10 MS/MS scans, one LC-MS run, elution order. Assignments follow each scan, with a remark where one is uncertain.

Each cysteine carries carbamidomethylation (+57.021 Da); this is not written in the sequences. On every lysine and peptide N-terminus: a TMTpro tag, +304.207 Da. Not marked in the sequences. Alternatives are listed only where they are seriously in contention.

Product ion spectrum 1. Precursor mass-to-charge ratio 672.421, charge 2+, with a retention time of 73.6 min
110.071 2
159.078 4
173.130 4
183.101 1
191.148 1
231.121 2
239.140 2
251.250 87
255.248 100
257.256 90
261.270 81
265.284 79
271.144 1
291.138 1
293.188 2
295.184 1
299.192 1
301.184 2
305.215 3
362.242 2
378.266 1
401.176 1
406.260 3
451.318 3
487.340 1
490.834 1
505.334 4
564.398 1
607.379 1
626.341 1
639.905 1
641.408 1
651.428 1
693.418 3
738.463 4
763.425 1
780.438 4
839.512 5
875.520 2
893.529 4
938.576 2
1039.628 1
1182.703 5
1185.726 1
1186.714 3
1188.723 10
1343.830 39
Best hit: TVTSSLK
Probability correct: 90%
Intensity explained: 14%
Peak labels:
305.215 → tag ion
378.266 → a1
406.260 → b1
451.318 → y1
505.334 → b2
564.398 → y2
651.428 → y3
693.418 → b4
738.463 → y4
780.438 → b5
839.512 → y5
875.520 → b6-H2O
893.529 → b6
938.576 → y6
1343.830 → precursor

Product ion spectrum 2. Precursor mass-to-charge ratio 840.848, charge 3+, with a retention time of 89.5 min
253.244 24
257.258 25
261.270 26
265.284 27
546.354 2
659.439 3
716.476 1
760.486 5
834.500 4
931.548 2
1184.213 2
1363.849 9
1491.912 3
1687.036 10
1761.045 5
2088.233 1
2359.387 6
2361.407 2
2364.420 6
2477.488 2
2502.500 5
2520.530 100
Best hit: QLLTPATGAPKPQGTK
Probability correct: 90%
Intensity explained: 53%
Peak labels:
546.354 → b2
659.439 → b3
760.486 → b4
834.500 → y5
931.548 → y13++
1363.849 → y7
1491.912 → y9
1687.036 → b11
1761.045 → y12
2520.530 → precursor

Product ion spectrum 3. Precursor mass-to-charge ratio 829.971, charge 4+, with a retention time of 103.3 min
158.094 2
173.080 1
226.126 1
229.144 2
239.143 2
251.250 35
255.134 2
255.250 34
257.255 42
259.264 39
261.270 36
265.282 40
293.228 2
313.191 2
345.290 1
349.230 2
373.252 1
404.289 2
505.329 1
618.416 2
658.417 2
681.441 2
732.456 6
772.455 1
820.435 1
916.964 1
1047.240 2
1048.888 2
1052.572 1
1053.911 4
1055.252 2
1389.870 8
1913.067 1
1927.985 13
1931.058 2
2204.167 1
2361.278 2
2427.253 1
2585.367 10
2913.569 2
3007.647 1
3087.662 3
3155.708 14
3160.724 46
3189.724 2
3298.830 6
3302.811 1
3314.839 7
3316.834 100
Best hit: VTLNPQKPQAEQEENKFTFR
Probability correct: 90%
Intensity explained: 29%
Peak labels:
158.094 → y1-NH3
505.329 → b2
618.416 → b3
732.456 → b4
1389.870 → b7
1927.985 → y13
2585.367 → y16
2913.569 → y19
3316.834 → precursor

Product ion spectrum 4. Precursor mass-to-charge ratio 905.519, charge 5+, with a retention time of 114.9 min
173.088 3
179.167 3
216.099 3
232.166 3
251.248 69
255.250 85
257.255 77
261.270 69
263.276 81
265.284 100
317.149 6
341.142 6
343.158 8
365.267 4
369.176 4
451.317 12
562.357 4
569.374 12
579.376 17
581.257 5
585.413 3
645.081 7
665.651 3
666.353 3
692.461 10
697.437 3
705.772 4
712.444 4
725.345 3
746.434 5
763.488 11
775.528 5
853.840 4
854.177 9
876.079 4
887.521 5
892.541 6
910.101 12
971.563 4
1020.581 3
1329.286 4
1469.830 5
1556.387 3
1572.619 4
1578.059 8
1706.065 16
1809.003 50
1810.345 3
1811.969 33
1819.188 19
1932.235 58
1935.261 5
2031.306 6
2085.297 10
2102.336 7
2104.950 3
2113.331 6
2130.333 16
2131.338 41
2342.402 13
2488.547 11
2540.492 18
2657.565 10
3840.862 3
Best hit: KKPTPIQLNPTPDGSAVNGTSSAETNLEALQK
Probability correct: 90%
Intensity explained: 19%; Source protein: Dual specificity mitogen-activated protein kinase kinase 1 (MAP2K1, Q63980)
Peak labels:
451.317 → y1
562.357 → y2-NH3
569.374 → b7+++
579.376 → y2
585.413 → b2++
645.081 → b9+++
692.461 → y3
763.488 → y4
892.541 → y5
910.101 → b8++
1329.286 → b17++
1578.059 → b6
1819.188 → b8
2113.331 → b11-H2O
2131.338 → b11
2540.492 → b16-H2O
2657.565 → b17

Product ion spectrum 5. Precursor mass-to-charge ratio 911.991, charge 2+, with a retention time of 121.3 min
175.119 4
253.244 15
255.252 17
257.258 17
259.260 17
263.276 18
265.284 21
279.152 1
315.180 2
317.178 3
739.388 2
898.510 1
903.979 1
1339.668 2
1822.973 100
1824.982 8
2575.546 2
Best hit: FGTEWAQNTIVPR
Probability correct: 90%
Intensity explained: 47%; Source protein: Protein phosphatase 2, regulatory subunit A, beta (Ppp2r1b, A0A8C2N0K7)
Peak labels:
175.119 → y1
739.388 → b4
898.510 → y8
1339.668 → b9
1822.973 → precursor

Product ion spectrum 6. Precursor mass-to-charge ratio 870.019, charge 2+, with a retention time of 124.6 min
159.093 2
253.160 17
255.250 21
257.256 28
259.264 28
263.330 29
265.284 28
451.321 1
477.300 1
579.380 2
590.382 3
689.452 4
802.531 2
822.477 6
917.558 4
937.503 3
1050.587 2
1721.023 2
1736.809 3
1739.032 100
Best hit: TALVLDGWQK
Probability correct: 90%
Intensity explained: 45%
Peak labels:
159.093 → immonium W
451.321 → y1
477.300 → b2
579.380 → y2
590.382 → b3
689.452 → b4
802.531 → b5
822.477 → y4
917.558 → b6
937.503 → y5
1050.587 → y6
1739.032 → precursor

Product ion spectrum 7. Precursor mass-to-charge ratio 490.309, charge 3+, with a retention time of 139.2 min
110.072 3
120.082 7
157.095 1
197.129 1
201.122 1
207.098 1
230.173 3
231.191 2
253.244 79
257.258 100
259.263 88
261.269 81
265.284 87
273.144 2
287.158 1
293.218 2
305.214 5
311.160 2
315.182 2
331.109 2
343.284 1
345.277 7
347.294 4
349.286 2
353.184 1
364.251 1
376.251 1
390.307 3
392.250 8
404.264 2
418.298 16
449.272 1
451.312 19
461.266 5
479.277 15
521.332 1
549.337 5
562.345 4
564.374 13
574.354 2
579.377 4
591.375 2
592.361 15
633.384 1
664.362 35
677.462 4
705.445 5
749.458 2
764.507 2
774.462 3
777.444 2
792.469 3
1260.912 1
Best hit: LMDLLQK
Probability correct: 90%
Intensity explained: 14%
Peak labels:
305.214 → tag ion
390.307 → a1
418.298 → b1
451.312 → y1
549.337 → b2
562.345 → y2-NH3
579.377 → y2
664.362 → b3
777.444 → b4

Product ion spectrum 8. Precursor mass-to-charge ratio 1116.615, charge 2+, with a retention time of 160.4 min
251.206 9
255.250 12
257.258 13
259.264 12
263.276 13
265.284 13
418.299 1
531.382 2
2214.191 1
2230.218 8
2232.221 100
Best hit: ILPEYLSNWTMEK
Probability correct: 60%
Runners-up: another sequence or form - 40%
Peak labels:
418.299 → b1
531.382 → b2
2232.221 → precursor

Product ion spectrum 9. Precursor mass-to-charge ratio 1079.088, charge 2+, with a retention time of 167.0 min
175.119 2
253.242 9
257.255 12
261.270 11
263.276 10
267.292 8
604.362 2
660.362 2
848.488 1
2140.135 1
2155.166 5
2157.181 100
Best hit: EGIPFPVPEVPLAFQGR
Probability correct: 60%
Runners-up: another sequence or form - 40%
Peak labels:
175.119 → y1
604.362 → b3
848.488 → b5

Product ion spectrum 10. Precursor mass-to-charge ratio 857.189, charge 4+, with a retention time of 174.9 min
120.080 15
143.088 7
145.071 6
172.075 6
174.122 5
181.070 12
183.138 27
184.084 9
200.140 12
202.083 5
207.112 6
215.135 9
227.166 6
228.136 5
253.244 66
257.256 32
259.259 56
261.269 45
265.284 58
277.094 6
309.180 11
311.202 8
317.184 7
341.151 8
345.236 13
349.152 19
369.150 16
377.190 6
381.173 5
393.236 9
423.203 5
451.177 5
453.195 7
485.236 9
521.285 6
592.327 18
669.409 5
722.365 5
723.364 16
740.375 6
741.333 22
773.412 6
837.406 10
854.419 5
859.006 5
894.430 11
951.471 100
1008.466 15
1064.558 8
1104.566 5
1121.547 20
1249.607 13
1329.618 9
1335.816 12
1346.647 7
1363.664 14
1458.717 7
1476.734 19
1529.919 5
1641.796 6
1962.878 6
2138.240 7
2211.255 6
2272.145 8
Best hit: SEAMNGNLQNILSLLESNELPLSMNSFR
Probability correct: 99%
Intensity explained: 36%; Source protein: Leucine-rich PPR motif-containing protein, mitochondrial (Lrpprc, G3GV47)
Peak labels:
120.080 → immonium F
349.152 → internal-NSF
521.285 → b2
592.327 → b3
723.364 → b4
741.333 → y6
837.406 → b5
854.419 → y7
894.430 → b6
951.471 → y8
1008.466 → b7
1064.558 → y9
1121.547 → b8
1249.607 → b9
1346.647 → b10-NH3
1363.664 → b10
1458.717 → b11-H2O
1476.734 → b11

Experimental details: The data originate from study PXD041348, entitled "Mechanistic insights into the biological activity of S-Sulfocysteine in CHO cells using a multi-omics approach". Sample from Cricetulus griseus. Conditions of this sample: run type: fraction series; strain: CHO-K1 GS; material: cells; extract: tryptic peptides, high pH reversed-phase fraction; fraction: fraction 4. The proteins underwent trypsin digestion. The instrument used was timsTOF Pro.